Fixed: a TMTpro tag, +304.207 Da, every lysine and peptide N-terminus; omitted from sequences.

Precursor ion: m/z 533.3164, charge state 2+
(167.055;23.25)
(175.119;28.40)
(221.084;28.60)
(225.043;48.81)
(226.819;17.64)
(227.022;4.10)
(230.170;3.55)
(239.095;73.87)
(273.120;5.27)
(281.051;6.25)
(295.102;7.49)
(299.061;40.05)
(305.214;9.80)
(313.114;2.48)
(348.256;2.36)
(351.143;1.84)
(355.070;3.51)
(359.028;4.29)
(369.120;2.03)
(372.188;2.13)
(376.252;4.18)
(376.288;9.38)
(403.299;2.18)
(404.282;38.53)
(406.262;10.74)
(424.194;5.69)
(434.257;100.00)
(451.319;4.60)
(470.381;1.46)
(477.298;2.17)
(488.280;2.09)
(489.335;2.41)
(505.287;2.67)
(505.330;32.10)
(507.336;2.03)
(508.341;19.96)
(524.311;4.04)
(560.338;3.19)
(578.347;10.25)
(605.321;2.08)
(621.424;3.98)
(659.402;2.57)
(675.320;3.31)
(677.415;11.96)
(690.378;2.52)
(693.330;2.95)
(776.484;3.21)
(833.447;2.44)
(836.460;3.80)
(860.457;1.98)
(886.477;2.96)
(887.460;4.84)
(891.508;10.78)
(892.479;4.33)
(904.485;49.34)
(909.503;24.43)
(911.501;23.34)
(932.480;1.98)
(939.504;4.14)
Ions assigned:
mz,ion
175.12,y1 +R
488.28,y4 +VVD
690.38,y6 +TT
376.25,b1 +A
477.30,b2 +T
578.35,b3 +T
677.42,b4 +V
776.48,b5 +V
891.51,b6 +D
273.12,y2-NH3
372.19,y3-NH3
560.34,b3-H2O
659.40,b4-H2O
348.26,a1
524.31,precursor-H2O++
305.21,tag ion
Peptide matches:
1. ATTVVDR (prob. 0.90)
PTMs: only the fixed ones | Calculated mass: 1064.6151 Da | Mass error: +3.0 ppm | Matched intensity: 14% | Organism: Bdellovibrio bacteriovorus | Neutral mass: 1064.618 Da

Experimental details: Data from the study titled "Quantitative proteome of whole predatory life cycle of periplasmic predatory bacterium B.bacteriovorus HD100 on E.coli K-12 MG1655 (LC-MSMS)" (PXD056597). Sample species: Bdellovibrio bacteriovorus HD100. Sample details: strain: HD100 and K-12 MG1655; material: cell pellet; genotype: wild type; medium: Ca/HEPES buffer. The digestion used trypsin. Measurements were performed with Orbitrap Fusion Lumos as the instrument.